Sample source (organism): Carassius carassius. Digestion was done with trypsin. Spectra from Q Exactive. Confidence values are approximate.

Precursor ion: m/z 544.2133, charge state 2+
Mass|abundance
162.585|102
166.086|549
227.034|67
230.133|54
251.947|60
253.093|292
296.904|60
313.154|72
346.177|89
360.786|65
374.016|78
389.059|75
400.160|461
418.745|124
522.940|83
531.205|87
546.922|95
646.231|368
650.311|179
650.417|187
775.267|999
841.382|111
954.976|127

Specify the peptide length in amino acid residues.
The peptide is 8 residues long.

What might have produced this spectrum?
  DHFMDEFF: firm

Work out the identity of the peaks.
166.086 y1, 313.154 y2, 253.093 b2, 400.160 b3, 531.205 b4, 646.231 b5, 775.267 b6

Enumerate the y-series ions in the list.
y1 and y2.

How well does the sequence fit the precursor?
The m/z calculates to 544.2131, so the error is +0.3 ppm.

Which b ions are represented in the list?
b2, b3, b4, b5 and b6.

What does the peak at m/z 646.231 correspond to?
The ion b5 gives the peak at m/z 646.231; it corresponds to the first 5 residues (DHFMD), charge 1+.